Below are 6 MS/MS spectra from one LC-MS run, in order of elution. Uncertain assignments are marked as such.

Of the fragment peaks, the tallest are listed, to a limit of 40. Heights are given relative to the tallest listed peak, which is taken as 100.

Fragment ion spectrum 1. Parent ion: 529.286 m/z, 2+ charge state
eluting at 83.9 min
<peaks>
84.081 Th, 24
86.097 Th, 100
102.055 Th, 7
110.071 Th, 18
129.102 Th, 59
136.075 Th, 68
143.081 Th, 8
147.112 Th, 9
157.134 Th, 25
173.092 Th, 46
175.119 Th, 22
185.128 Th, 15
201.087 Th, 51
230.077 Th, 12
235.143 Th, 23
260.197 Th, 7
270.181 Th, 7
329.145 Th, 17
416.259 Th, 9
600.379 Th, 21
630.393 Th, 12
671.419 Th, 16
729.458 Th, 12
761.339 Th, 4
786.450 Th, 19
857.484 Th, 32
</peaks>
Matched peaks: 416.259: y4; 600.379: y6; 671.419: y7; 786.450: y8; 857.484: y9; 201.087: b2; 173.092: a2; 143.081: int. AA; 157.134: int. AL-CO; 185.128: int. AL; 329.145: int. ADAA; 86.097: immonium L/I; 102.055: immonium E
Candidates:
1. AEADAALIARG: 95%
Formula: C44H76N14O16; From protein: 4-hydroxy-3-methylbut-2-en-1-yl diphosphate synthase (flavodoxin) (ispG, Q88PJ7); Precursor neutral mass: 1056.557 Da

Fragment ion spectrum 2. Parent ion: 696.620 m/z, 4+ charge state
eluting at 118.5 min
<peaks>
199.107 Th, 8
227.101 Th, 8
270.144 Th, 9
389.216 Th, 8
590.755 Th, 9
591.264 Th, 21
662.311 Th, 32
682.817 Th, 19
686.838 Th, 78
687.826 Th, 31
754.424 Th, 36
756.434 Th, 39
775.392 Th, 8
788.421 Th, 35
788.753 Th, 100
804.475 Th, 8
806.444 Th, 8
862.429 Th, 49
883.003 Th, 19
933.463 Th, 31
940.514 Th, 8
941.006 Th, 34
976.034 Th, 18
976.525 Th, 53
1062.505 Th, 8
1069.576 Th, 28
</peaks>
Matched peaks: no assignments
Candidates: unknown
Precursor neutral mass: 2782.451 Da
A peptide near this m/z would explain some peaks: QSLEASLAETEGR, 2+, precursor 695.84. Ions: 662.311: y6; 775.392: y7; 862.429: y8; 933.463: y9; 1062.505: y10

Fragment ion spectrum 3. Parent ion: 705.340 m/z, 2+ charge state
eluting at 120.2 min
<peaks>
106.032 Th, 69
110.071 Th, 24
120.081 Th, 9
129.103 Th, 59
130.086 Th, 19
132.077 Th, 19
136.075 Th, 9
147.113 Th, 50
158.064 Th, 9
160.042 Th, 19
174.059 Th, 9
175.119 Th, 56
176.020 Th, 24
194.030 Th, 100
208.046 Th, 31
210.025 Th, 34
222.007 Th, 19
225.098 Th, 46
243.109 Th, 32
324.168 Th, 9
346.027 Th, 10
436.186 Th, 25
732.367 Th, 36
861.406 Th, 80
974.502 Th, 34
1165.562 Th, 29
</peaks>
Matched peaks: 147.113: y1; 436.186: y3; 732.367: b6; 861.406: b7; 974.502: b8; 129.103: y1-H2O; 130.086: y1-NH3; 120.081: immonium F
Candidates:
1. REALFDEIC[+57.0215]EK: 85%
2. something unlisted: 15%
Formula: C60H96N16O21S; From protein: Ribonuclease HII (rnhB, Q88MG6); Precursor neutral mass: 1408.665 Da

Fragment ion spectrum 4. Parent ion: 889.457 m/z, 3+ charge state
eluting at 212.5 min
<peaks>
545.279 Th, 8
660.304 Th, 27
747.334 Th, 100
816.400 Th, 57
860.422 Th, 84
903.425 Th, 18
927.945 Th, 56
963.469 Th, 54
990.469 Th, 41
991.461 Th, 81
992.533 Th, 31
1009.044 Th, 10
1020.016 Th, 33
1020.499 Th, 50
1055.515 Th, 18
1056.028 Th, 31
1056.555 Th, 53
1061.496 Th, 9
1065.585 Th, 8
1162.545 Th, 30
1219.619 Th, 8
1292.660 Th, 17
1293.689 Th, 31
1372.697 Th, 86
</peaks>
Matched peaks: 545.279: y4; 660.304: y5; 747.334: y6; 860.422: y7; 991.461: y8
Candidates:
1. ATPLHPVYLPSLASDLMLSDQQNR: 60%
2. something unlisted: 40%
Precursor neutral mass: 2665.349 Da

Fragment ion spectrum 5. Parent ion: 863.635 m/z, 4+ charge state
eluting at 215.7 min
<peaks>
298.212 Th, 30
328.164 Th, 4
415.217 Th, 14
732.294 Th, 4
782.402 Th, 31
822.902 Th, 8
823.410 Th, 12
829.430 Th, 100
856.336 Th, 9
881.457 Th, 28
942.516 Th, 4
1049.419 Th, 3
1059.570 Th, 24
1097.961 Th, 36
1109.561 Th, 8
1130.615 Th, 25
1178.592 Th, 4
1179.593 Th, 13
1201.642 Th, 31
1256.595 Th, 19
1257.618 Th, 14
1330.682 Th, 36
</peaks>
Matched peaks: no assignments
Candidates: no confident match
Precursor neutral mass: 3450.511 Da

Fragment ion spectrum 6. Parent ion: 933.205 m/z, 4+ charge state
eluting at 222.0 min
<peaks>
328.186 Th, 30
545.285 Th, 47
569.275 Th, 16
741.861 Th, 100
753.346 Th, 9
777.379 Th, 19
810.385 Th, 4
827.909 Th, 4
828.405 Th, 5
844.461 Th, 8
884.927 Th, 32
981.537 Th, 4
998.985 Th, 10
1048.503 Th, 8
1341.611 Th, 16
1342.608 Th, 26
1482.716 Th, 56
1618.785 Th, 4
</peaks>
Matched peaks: 545.285: y5; 844.461: y8; 981.537: y9; 1482.716: y14; 741.861: y14++; 777.379: y15++; 827.909: y16++; 884.927: y17++; 998.985: y19++; 328.186: b3; 1618.785: y29-H2O++; 828.405: y16++ M+1
Candidates:
1. LDVM[+15.9949]QDELGRFWLLEVNTAPGMTDHSLVPMAAR at M+1: 45%
2. VDVM[+15.9949]QDEQGRFWLLEVNTAPGMTDHSLVPMAAR: 45%
The evidence is split between these peptides.
Precursor neutral mass: 3728.791 Da (M+1 peak)

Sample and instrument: The specimen is from Pseudomonas putida KT2440. Digestion: trypsin. Instrument used: LTQ Orbitrap XL.